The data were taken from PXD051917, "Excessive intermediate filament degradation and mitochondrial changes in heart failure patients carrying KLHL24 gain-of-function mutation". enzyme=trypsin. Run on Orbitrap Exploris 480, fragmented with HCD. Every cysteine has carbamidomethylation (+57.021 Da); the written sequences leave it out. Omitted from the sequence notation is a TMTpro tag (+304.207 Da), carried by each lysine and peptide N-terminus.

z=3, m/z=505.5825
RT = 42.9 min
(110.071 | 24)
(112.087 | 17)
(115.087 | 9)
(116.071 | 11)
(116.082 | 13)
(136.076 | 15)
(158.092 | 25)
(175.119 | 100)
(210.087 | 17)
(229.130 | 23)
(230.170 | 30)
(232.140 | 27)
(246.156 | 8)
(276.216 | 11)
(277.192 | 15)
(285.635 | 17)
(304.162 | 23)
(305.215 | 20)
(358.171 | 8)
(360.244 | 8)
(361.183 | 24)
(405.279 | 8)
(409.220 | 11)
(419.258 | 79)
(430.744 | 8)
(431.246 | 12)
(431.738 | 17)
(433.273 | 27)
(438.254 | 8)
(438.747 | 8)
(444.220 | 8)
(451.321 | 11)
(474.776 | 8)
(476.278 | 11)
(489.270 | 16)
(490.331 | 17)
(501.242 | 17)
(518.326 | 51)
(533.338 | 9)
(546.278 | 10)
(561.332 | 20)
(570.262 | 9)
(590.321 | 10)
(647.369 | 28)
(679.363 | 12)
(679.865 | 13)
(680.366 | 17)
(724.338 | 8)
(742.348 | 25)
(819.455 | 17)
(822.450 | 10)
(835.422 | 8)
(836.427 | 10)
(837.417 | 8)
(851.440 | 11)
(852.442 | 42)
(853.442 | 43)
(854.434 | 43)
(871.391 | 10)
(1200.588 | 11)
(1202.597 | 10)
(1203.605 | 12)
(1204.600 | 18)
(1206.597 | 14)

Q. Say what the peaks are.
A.
ion	m/z
y1	175.12
y2	246.16
y3	409.22
y4	546.28
b2	476.28
b3	590.32
y1-17	158.09
y2-17	229.13
imm(H)	110.07
imm(R-17)	112.09
imm(Y)	136.08
tag ion	305.22

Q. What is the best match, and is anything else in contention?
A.
* GNNESYHYAR (confidence 0.98)

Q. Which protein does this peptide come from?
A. 1,4-alpha-glucan-branching enzyme (GBE1, Q04446), residues 555 to 564.

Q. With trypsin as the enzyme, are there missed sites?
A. There are none.